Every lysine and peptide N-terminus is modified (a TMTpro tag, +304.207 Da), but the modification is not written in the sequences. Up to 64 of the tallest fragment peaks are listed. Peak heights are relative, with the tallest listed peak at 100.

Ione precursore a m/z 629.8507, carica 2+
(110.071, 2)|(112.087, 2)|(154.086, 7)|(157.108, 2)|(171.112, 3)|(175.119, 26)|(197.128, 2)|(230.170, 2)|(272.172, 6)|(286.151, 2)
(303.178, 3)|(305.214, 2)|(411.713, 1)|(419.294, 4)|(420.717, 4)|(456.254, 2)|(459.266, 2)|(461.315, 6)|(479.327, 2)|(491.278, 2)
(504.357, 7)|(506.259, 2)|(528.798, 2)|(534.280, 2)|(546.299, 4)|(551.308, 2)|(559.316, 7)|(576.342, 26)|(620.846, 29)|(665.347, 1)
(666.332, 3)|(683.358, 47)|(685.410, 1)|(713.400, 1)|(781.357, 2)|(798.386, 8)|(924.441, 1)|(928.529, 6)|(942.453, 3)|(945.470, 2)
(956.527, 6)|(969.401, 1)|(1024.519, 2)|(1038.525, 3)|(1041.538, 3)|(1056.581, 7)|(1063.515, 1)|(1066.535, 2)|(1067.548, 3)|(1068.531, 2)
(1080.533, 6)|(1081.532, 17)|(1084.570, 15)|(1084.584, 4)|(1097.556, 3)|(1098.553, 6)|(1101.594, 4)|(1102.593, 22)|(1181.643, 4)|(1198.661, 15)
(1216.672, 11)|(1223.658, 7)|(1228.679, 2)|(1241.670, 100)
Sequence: RDHSGVQR (0.99)
Elemental formula: C45[13C]7H88N18[15N]2O16 | Monoisotopic mass: 1257.6863 Da | Precursor error: +0.5 ppm | Matched intensity: 43% | Backbone bonds with an ion: 6 of 7 | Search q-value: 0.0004 | Organism: Mus musculus | Measured neutral mass: 1257.687 Da
Labelled peaks:
* 683.358 = y6
* 620.846 = prec-H2O^2+
* 576.342 = b2
* 175.119 = y1
* 798.386 = y7
* 559.316 = b2-NH3
* 1056.581 = a7
* 461.315 = b1
* 928.529 = a6
* 956.527 = b6
* 546.299 = y5
* 1084.584 = b7
* 420.717 = b5-NH3^2+
* 1067.548 = b7-NH3
* 303.178 = y2
* 666.332 = y6-NH3
* 157.108 = y1-H2O
* 459.266 = y4
* 781.357 = y7-NH3
* 110.071 = imm. H
* 286.151 = y2-NH3
* 112.087 = imm. R-NH3
* 305.214 = intact tag
* 534.280 = b7-NH3^2+
* 685.410 = a3
* 665.347 = y6-H2O
* 713.400 = b3

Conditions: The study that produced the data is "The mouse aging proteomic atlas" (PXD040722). The material is from Mus musculus. Sample details: strain: C57BL/6J; genotype: wild type; mixed in run: ages 6, 15, 24 and 30 months. The digest was prepared with trypsin. The measurements were made on Orbitrap Fusion Lumos.